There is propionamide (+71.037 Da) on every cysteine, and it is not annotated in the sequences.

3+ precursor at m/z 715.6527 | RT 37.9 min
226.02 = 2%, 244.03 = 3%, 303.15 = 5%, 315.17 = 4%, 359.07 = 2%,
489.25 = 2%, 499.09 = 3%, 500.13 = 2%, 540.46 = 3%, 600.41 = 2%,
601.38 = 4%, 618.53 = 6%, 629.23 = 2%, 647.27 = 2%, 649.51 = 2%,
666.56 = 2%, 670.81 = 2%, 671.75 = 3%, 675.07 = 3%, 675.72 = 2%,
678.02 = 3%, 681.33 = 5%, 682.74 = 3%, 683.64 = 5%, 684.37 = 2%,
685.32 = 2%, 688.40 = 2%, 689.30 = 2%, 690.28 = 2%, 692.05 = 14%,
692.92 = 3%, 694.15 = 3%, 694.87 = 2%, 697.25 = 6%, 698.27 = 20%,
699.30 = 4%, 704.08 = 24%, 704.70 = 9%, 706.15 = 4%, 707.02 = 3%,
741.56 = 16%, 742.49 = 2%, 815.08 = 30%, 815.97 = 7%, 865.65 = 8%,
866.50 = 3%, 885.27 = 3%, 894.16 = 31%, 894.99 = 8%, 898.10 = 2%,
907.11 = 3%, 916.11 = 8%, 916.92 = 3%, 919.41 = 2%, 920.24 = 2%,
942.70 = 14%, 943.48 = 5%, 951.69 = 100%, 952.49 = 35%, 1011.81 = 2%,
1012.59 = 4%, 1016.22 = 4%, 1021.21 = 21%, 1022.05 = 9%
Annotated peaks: 244.03 -> b2, 315.17 -> y3, 540.46 -> y9++, 618.53 -> y11++, 692.05 -> y12++, 704.08 -> b13-H2O++, 741.56 -> y13++, 815.08 -> y14++, 865.65 -> y15++, 894.16 -> y16++, 916.11 -> b16++, 942.70 -> y17-H2O++, 951.69 -> y17++
Sequences that fit:
#1 NEDGTFVM(+15.99)GVNEDKYDPAK | 99%
Modifications: oxidation on M8 | Monoisotopic mass: 2143.9368 Da | Mass error: -0.3 ppm | Share of listed intensity explained: 53% | Order taken from the database: N1-E2, G9-V10, N11-D16, P17-K19

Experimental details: Sample details: run type: fraction series; organism: Methanosaeta and Candidatus Velamenicoccus archaeovorus (enrichment culture); material: cells; medium: methanogenic medium with limonene as carbon source; extract: 10 000 S pellet (10kS cells); fraction: gel slice 02. Digestion protease: trypsin. Acquired on LTQ Orbitrap Velos with CID. Fragment masses are of low resolution, good to about 0.5 m/z.